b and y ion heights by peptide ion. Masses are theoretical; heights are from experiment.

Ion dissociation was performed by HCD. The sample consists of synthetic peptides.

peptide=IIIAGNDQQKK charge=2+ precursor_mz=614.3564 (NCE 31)
147.113 200 y1
227.175 979 b2
340.259 240 b3
409.212 70 y7^2+
411.297 50 b4
444.730 230 y8^2+
501.272 879 y9^2+
557.814 250 y10^2+
760.395 60 y6
817.416 569 y7
888.453 859 y8
1001.537 999 y9

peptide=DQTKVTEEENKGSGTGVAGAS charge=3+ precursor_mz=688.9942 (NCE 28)
106.050 220 y1
177.087 270 y2
234.108 100 y3
244.093 200 b2
305.146 230 y4
345.140 80 b3
466.222 20 b8^2+
473.235 70 b4
530.743 30 b9^2+
562.283 10 y7
572.304 240 b5
619.305 20 y8
632.294 20 y14^2+
651.812 20 b11^2+
673.352 150 b6
680.323 140 b12^2+
723.839 80 b13^2+
752.350 30 b14^2+
763.358 30 y10
802.394 120 b7
831.384 999 b16^2+
880.919 759 b17^2+
916.437 290 b18^2+
931.437 210 b8
944.948 659 b19^2+
980.466 60 b20^2+
1060.479 110 b9
1174.522 60 b10

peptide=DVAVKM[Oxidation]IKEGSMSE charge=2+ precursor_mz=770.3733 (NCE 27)
148.060 170 y1
215.103 310 b2
235.092 280 y2
286.140 999 b3
366.133 80 y3
385.208 230 b4
513.303 40 b5
578.273 190 y10^2+
627.807 180 y11^2+
653.331 120 b12^2+
660.339 100 b6
663.326 320 y12^2+
696.847 340 b13^2+
712.860 320 y13^2+
767.324 260 y7
773.423 140 b7
880.408 140 y8
1027.443 240 y9
1030.560 50 b9
1155.538 230 y10
1254.607 80 y11